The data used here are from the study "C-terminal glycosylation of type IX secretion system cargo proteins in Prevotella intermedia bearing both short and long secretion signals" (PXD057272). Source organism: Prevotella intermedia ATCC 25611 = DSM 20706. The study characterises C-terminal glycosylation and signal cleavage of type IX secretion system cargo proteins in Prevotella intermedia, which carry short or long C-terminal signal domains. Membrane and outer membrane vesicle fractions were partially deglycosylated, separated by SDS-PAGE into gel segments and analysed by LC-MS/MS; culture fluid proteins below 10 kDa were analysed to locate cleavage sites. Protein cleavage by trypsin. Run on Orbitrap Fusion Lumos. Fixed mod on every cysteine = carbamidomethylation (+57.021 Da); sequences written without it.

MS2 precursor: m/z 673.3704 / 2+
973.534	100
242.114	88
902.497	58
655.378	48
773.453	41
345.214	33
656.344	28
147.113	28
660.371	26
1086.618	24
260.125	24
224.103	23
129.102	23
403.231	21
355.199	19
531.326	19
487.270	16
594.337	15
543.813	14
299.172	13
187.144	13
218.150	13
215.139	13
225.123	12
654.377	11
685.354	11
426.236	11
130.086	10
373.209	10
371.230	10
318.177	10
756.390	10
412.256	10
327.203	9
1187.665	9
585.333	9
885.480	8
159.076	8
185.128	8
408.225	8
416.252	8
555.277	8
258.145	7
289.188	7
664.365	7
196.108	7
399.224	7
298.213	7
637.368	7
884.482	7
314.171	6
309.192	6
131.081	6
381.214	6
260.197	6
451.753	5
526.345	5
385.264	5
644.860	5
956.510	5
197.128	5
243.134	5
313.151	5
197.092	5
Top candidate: GTTLAELEKNAAK
Conf.: 99%
Chemical formula: C57H100N16O21
Explained intensity: 74%
Cleavages seen: 12 of 12
Peak assignments:
147.113 y1
218.150 y2
289.188 y3
403.231 y4
531.326 y5
660.371 y6
773.453 y7
902.497 y8
451.753 y8^2
973.534 y9
487.270 y9^2
1086.618 y10
543.813 y10^2
1187.665 y11
594.337 y11^2
644.860 y12^2
159.076 b2
260.125 b3
373.209 b4
129.102 y1-H2O
130.086 y1-NH3
884.482 y8-H2O
956.510 y9-NH3
585.333 y11-H2O^2
242.114 b3-H2O
355.199 b4-H2O
426.236 b5-H2O
555.277 b6-H2O
131.081 a2
345.214 a4
664.365 p-H2O^2
185.128 LA internal
187.144 TL-CO internal
197.128 TL-H2O internal
215.139 TL internal
225.123 EL-H2O internal
243.134 EL internal
258.145 EK internal
314.171 LAE internal
371.230 LEK internal